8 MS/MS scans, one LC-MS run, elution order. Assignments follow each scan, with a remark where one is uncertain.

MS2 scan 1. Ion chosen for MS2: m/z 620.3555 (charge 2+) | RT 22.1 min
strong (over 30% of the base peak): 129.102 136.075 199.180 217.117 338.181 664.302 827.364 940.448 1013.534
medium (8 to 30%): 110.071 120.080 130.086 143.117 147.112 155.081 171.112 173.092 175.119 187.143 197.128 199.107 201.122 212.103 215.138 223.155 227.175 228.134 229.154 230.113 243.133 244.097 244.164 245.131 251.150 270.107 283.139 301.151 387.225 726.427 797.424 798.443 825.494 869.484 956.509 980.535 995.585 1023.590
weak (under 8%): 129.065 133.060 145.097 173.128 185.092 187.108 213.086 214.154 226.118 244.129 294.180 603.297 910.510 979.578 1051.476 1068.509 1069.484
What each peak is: 217.117 y2, 798.443 y7, 869.484 y8, 956.509 y9, 1013.534 y10, 227.175 b2, 726.427 b7, 825.494 b8, 1023.590 b10, 199.107 y2-H2O, 199.180 a2
Call: LIGSAQRVPTPT [firm]
PTMs: none; Chemical formula: C54H94N16O17; Theoretical neutral mass: 1238.6983 Da; Order not fixed by the main ion series: Q6-R7, P9-T10, P11-T12

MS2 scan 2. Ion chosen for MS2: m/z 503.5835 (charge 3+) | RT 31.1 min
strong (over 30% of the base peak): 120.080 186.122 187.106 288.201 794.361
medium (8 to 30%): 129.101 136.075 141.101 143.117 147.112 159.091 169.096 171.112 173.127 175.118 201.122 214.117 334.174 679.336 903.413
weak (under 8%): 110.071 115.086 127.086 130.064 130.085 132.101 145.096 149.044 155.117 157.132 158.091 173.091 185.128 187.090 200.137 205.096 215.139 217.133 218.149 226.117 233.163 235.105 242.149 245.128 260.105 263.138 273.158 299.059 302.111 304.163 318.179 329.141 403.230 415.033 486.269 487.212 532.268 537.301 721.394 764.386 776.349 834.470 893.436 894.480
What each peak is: 147.112 y1, 218.149 y2, 145.096 y3^2, 764.386 y7, 201.122 b2, 129.101 y1-H2O, 130.085 y1-NH3, 200.137 y2-H2O, 173.127 a2, 120.080 imm F, 159.091 imm W
Call: LSDWDKFNDVAAK [fair]

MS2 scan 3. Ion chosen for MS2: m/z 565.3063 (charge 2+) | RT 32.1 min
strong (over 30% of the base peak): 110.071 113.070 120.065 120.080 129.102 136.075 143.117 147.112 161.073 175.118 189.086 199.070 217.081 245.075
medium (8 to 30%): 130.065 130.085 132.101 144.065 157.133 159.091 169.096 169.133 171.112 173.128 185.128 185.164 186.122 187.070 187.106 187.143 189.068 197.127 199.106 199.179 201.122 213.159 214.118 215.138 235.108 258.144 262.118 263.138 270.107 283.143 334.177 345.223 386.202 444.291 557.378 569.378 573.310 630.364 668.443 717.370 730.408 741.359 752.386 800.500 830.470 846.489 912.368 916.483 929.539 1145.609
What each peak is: 147.112 y1, 730.408 y6, 916.483 y7, 214.118 b2, 129.102 y1-H2O, 130.085 y1-NH3, 258.144 y2-NH3, 386.202 y3-H2O, 186.122 a2, 159.091 imm W
Call: VNWNVIEQK [tentative]

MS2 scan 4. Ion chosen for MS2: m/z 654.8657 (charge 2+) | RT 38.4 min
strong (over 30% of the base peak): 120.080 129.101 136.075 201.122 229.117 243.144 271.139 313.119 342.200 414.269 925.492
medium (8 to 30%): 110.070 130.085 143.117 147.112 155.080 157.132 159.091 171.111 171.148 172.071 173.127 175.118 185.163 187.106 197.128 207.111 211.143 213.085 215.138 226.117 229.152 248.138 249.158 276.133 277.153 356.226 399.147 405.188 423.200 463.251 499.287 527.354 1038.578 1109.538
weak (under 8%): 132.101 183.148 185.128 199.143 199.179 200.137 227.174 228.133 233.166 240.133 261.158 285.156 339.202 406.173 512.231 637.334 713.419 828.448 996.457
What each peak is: 147.112 y1, 414.269 y4, 527.354 y5, 713.419 y7, 828.448 y8, 925.492 y9, 463.251 y9^2, 1038.578 y10, 172.071 b3, 271.139 b4, 129.101 y1-H2O, 130.085 y1-NH3, 243.144 a4, 399.147 int PDAD, 512.231 int PDADI
Call: GGGVIPDADIPGLK [firm]
PTMs: none; Chemical formula: C58H97N15O19; Theoretical neutral mass: 1307.7085 Da; Order not fixed by the main ion series: A8-D9, P11-L13

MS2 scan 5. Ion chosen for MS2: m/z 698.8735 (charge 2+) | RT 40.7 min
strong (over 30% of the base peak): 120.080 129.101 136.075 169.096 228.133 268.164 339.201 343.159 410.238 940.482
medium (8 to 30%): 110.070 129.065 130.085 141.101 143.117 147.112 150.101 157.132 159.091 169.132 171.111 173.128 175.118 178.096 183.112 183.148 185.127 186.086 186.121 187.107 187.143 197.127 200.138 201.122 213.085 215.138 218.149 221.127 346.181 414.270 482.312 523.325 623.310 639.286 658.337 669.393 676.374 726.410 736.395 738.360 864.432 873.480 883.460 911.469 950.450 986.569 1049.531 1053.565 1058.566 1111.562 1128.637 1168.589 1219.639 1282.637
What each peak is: 175.118 y1, 623.310 y5, 736.395 y6, 883.460 y7, 940.482 y8, 1053.565 y9, 1168.589 y10, 1282.637 y11, 228.133 b2, 343.159 b3, 200.138 a2, 120.080 imm F, 136.075 imm Y
Call: INDLGFISTPYR selected as M+1 [firm]
PTMs: none; Chemical formula: C64H98N16O19; Theoretical neutral mass: 1394.7194 Da; Order not fixed by the main ion series: S8-Y11

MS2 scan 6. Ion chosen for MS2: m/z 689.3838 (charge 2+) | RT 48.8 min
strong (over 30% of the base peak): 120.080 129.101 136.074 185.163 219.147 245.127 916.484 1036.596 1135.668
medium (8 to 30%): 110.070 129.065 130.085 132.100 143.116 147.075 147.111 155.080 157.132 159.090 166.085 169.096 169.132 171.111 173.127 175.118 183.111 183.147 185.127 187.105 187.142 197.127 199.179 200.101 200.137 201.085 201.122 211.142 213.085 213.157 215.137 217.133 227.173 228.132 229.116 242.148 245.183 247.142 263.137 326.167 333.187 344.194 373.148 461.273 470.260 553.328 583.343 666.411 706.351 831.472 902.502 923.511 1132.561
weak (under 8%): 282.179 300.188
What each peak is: 147.111 y1, 333.187 y2, 831.472 y8, 902.502 y9, 129.065 b2, 200.101 b3, 129.101 y1-H2O, 130.085 y1-NH3, 136.074 imm Y, 159.090 imm W
Call: GAAYLAGLATGVWK [fair]

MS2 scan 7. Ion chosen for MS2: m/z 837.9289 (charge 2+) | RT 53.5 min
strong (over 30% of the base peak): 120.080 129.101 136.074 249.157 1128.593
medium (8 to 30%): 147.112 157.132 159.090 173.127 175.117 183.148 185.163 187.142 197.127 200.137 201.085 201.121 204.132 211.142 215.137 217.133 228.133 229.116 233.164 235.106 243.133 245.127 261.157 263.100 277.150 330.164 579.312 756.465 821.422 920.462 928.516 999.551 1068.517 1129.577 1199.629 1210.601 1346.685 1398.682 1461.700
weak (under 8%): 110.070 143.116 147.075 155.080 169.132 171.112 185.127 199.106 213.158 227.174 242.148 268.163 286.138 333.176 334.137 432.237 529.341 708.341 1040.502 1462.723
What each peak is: 147.112 y1, 204.132 y2, 333.176 y3, 432.237 y4, 579.312 y5, 708.341 y6, 821.422 y7, 1210.601 y12, 1398.682 y14, 277.150 b2, 129.101 y1-H2O, 249.157 a2, 286.138 int VEG, 120.080 imm F, 136.074 imm Y
Call: YISTGGGAFLEFVEGK [good]
PTMs: none; Chemical formula: C78H115N17O24; Theoretical neutral mass: 1673.8301 Da; Order not fixed by the main ion series: Y1-I2, S3-T4, G5-F9

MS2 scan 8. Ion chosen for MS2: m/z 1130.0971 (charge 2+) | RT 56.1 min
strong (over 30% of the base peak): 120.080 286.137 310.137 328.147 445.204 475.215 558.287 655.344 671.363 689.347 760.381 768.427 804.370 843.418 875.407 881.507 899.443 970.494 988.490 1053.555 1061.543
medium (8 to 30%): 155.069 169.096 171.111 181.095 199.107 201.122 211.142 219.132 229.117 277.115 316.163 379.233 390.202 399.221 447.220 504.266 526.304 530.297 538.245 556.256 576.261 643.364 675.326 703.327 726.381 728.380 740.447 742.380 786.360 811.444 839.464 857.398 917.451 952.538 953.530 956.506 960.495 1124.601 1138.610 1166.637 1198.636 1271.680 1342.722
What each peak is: 219.132 y2, 504.266 y5, 1061.543 y10, 1271.680 y12, 1342.722 y13, 229.117 b2, 556.256 b5, 703.327 b6, 804.370 b7, 917.451 b8, 988.490 b9, 1198.636 b11, 728.380 y7-H2O, 538.245 b5-H2O, 786.360 b7-H2O, 899.443 b8-H2O, 970.494 b9-H2O, 201.122 a2, 675.326 a6, 960.495 a9, 286.137 int IGD, 310.137 int PTE-H2O, 316.163 int PAF, 328.147 int PTE, 379.233 int APLP, 390.202 int FEL, 399.221 int LIGD, 445.204 int PAFE, 475.215 int PTEF, 558.287 int PAFEL, 576.261 int PTEFT, 655.344 int PLPAFE, 689.347 int PTEFTL, 120.080 imm F
Call: DLPTEFTLAPLPAFELIGDLS [good]
PTMs: none; Chemical formula: C106H163N21O33; Theoretical neutral mass: 2258.1722 Da; Order not fixed by the main ion series: D1-L2, P3-E5, P10-L11, P12-L16, I17-D19, L20-S21

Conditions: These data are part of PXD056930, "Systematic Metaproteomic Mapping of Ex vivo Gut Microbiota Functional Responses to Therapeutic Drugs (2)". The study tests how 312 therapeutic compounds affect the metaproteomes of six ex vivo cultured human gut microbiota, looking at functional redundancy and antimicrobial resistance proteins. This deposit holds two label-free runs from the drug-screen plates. Digestion of the proteins employed trypsin. Instrument: Orbitrap Exploris 480, HCD.